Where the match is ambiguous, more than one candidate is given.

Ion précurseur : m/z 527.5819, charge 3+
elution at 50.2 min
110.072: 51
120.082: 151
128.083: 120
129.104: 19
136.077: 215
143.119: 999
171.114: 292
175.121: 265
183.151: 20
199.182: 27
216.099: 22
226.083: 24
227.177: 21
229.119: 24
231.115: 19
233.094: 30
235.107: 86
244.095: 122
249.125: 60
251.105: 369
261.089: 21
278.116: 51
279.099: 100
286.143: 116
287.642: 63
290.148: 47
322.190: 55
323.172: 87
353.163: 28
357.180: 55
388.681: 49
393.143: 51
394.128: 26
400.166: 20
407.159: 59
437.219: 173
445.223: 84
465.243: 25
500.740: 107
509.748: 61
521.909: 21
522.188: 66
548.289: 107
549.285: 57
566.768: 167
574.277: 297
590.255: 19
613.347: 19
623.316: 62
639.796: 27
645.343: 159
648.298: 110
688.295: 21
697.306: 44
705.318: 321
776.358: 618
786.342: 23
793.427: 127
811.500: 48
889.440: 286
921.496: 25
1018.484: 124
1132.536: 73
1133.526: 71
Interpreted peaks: 110.072 -> Imm-H, 120.082 -> Imm-F, 136.077 -> Imm-Y, 143.119 -> a(2), 171.114 -> b(2), 175.121 -> y(1), 216.099 -> int. NE-CO, 226.083 -> int. NE-H2O, 229.119 -> int. LD, 244.095 -> int. NE, 251.105 -> int. DY-CO, 278.116 -> int. YN, 279.099 -> int. DY, 286.143 -> b(3), 287.642 -> y(4)++, 290.148 -> y(2), 353.163 -> y(5)++, 357.180 -> int. NEL, 388.681 -> y(6)++, 393.143 -> int. DYN, 400.166 -> int. HFD, 407.159 -> int. YNE, 437.219 -> y(3), 445.223 -> y(7)++, 500.740 -> y(8)-H2O++, 509.748 -> y(8)++, 521.909 -> prec-NH3+++, 522.188 -> int. DYNE, 566.768 -> y(9)++, 574.277 -> y(4), 648.298 -> y(10)++, 688.295 -> y(5)-NH3, 697.306 -> y(11)-NH3++, 705.318 -> y(5), 776.358 -> y(6), 889.440 -> y(7), 1018.484 -> y(8), 1132.536 -> y(9)
Interpretation: GLDYNELAMHFDR (confidence 99%)
Elemental formula: C69H101N19O22S
Calculated mass: 1579.7089 Da
Bond coverage: 11 of 12
Protein: TBC1 domain family member 25 (TBC1D25, Q3MII6)
Protein positions: 637-649
Measured neutral mass: 1579.724 Da

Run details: Organism: Homo sapiens. Fragmentation used: HCD.